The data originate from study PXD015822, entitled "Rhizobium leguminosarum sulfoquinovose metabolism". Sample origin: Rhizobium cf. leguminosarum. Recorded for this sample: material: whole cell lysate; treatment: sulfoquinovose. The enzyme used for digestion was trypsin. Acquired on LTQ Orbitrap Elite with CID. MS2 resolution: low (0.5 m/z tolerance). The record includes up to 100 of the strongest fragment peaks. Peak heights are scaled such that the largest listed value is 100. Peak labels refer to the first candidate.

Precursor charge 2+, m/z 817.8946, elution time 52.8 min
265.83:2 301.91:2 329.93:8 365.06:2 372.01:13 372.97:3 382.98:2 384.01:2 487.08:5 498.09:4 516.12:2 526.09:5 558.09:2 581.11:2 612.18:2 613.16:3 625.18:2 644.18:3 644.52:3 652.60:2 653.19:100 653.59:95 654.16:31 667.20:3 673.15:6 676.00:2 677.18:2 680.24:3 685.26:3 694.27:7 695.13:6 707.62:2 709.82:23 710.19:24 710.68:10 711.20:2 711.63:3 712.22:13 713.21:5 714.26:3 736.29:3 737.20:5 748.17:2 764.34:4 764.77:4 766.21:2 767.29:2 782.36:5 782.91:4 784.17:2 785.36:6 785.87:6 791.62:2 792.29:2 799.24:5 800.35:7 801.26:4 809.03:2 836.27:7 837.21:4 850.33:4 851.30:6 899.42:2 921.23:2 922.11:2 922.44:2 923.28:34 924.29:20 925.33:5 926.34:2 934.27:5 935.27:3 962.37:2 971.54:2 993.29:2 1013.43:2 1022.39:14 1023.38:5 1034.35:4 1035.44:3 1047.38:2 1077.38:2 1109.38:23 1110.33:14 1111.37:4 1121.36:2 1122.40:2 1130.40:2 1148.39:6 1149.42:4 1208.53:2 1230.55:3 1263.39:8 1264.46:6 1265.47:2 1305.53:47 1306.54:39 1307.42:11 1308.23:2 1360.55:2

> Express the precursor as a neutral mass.
Evaluating 2 × (m/z − 1.00728) gives 1633.775 Da.

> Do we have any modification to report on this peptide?
None.

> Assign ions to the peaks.
372.01  y3 +PQK
487.08  y4 +D
558.09  y5 +A
673.15  y6 +D
836.27  y7 +Y
923.28  y8 +S
1022.39  y9 +V
1109.38  y10 +S
1208.53  y11 +V
1305.53  y12 +P
653.19  y12++
710.19  y13++ +I
526.09  b5
613.16  b6 +S
712.22  b7 +V
799.24  b8 +S
962.37  b9 +Y
1077.38  b10 +D
1148.39  b11 +A
1263.39  b12 +D
694.27  b7-H2O
1130.40  b11-H2O
498.09  a5
372.97  y3 isotope
713.21  b7 isotope
837.21  y7 isotope
924.29  y8 isotope
1023.38  y9 isotope
1110.33  y10 isotope
1149.42  b11 isotope
1264.46  b12 isotope
1306.54  y12 isotope

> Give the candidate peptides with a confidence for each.
SEIPVSVSYDADPQK
Match probability: 99%

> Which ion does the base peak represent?
Peak at m/z 653.19, assigned y12++: the last 12 residues (PVSVSYDADPQK), charge 2+.

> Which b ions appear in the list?
b5, b6, b7, b8, b9, b10, b11 and b12.

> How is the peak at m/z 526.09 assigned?
Peak at m/z 526.09, assigned b5: the first 5 residues (SEIPV), charge 1+.